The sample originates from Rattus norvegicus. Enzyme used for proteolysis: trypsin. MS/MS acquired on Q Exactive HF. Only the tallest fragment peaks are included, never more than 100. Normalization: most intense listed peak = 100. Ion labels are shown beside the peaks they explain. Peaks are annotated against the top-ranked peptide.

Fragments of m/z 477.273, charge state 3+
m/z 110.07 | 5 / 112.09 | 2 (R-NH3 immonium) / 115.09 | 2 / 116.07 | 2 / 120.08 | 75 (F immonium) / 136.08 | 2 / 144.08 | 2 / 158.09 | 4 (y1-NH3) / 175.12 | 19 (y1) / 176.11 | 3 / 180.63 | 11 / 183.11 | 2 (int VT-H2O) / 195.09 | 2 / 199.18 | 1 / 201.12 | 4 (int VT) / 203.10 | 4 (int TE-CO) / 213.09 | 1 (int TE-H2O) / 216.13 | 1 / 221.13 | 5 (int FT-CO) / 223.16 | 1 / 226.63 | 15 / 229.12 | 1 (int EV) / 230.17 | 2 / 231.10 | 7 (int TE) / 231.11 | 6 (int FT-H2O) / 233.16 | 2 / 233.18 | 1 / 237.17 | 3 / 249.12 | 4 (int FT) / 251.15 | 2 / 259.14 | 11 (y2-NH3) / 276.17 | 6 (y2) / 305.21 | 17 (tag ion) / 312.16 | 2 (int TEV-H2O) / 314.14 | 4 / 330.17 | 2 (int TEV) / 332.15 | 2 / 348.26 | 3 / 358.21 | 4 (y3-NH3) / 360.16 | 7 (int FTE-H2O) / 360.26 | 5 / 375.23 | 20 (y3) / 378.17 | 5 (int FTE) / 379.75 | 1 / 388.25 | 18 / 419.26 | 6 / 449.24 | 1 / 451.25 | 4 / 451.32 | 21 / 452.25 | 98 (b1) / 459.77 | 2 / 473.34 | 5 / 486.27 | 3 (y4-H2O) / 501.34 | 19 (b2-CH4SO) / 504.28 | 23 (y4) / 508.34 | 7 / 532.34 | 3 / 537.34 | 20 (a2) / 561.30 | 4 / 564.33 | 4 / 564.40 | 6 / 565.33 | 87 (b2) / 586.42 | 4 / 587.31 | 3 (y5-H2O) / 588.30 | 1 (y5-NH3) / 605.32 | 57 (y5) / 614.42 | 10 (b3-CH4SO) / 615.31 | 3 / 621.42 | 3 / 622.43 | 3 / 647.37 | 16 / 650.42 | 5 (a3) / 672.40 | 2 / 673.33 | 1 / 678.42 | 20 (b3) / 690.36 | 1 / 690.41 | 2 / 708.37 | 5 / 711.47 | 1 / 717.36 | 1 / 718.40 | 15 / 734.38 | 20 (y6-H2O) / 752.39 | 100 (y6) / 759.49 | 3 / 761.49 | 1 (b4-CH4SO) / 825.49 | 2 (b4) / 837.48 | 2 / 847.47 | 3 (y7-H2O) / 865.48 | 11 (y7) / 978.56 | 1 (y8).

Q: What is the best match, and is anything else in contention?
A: [TMTpro]-M[Oxidation]LLFTEVTR (prob. 99%)

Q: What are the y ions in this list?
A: y1, y2, y3, y4, y5, y6, y7 and y8.

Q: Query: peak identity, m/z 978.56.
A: Ion: y8. m/z: 978.56. Corresponds to the last 8 residues (LLFTEVTR), charge 1+.

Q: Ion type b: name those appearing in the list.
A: b1, b2, b3 and b4.